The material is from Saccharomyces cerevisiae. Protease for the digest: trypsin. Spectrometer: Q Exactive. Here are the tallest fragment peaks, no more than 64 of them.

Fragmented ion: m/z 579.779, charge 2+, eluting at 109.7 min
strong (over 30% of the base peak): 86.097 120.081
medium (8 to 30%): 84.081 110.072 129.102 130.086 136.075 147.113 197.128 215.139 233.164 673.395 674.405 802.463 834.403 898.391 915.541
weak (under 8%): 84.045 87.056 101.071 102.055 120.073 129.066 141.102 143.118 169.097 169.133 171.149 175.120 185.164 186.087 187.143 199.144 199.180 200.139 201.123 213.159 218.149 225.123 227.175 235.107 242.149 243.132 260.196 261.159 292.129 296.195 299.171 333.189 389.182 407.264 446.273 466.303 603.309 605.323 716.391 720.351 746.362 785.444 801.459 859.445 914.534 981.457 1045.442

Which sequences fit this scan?
LFNDM[Oxidation]DFLK
ID confidence: 99%
Lower-ranked matches: none

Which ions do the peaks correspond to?
* 86.10 = imm. L/I
* 120.08 = imm. F
* 129.10 = y_1-H2O
* 233.16 = a_2
* 84.08 = imm. K-NH3
* 147.11 = y_1
* 834.40 = y_7-CH4SO
* 898.39 = y_7
* 130.09 = y_1-NH3
* 260.20 = y_2
* 407.26 = y_3
* 720.35 = y_6-CH4SO
* 87.06 = imm. N
* 261.16 = b_2
* 605.32 = y_5-CH4SO

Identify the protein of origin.
U3 small nucleolar RNA-associated protein 10 (UTP10, P42945), residues 182 to 190.